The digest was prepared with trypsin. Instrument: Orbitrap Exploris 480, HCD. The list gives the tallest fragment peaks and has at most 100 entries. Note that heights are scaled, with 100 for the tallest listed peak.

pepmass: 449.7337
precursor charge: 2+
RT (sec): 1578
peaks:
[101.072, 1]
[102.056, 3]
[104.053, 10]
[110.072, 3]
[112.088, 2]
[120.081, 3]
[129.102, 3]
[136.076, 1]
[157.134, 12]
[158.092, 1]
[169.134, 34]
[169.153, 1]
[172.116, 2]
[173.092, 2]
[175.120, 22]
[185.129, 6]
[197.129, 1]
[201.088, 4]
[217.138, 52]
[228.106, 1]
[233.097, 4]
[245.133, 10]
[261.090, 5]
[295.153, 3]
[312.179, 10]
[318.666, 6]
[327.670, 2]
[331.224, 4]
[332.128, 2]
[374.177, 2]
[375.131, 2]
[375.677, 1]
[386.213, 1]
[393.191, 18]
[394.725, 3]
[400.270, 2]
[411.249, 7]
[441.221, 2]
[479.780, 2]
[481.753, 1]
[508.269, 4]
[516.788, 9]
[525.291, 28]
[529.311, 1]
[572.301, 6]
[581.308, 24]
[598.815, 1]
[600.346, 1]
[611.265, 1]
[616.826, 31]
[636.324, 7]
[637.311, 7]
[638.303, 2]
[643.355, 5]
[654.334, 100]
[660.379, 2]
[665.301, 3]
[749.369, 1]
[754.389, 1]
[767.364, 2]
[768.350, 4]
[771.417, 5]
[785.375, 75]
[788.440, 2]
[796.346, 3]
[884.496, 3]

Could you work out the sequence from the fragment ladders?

From precursor m/z 449.7337 and charge 2+, the neutral mass comes to 897.453 Da.

y ions, from the C-terminus, starting at water plus a proton (19.018):
y1 175.120: +156.102 = R
y2 312.179: +137.059 = H
y3 411.249: +99.070 = V
y4 525.291: +114.042 = N
y5 654.334: +129.043 = E
y6 785.375: +131.041 = M
The whole peptide (MH+) lies 113.09 above the last y ion, matching L/I

b series, read from the N-terminus, starting from a proton (1.007):
b2 245.133: +244.126 = tentatively F + P, or L/I + M, order unknown
b3 374.177: +129.044 = E

Peptide match IMENVHR; calc. mass 897.449 Da. Note that the steps do not separate L from I.

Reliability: firm
Fragment matches:
102.056: imm E
104.053: imm M
110.072: imm H
112.088: imm R-17
158.092: y(1)-17
175.120: y(1)
217.138: a(2)
233.097: int. ME-28
245.133: b(2)
261.090: int. ME
295.153: y(2)-17
312.179: y(2)
318.666: y(5)-18(2+)
327.670: y(5)(2+)
374.177: b(3)
375.131: int. MEN
393.191: y(6)(2+)
411.249: y(3)
441.221: parent-17(2+)
508.269: y(4)-17
525.291: y(4)
636.324: y(5)-18
637.311: y(5)-17
654.334: y(5)
767.364: y(6)-18
768.350: y(6)-17
785.375: y(6)